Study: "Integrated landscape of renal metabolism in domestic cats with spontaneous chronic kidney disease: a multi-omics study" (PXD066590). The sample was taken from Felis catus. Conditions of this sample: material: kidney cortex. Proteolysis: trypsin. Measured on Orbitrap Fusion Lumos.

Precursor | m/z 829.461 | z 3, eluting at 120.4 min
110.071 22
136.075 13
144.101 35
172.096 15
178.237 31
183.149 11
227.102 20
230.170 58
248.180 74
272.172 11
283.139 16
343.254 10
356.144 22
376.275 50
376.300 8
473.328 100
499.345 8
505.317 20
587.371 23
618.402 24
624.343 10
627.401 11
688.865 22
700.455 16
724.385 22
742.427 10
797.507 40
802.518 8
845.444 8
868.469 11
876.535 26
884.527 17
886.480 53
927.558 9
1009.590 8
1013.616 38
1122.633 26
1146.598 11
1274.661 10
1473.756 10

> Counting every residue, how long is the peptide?
Peptide length = 19 residues.

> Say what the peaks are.
230.170 intact tag; 886.480 b7; 376.275 y1; 1013.616 y7; 618.402 y3; 505.317 y2; 283.139 PNA internal; 136.075 immonium Y; 868.469 b7-H2O; 1146.598 b9; 627.401 b4; 742.427 b5; 1274.661 b10; 1473.756 b12; 499.345 b3; 802.518 y5

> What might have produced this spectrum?
(tmt)-VGIQDSGPYQAQPNAILEK(tmt)
Confidence in the match: 99%
Not ruled out: none

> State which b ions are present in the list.
b3, b4, b5, b7, b9, b10 and b12.

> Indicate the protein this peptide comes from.
Ceramide synthase 5 (CERS5, A0ABI8AAZ7), residues 76 to 94.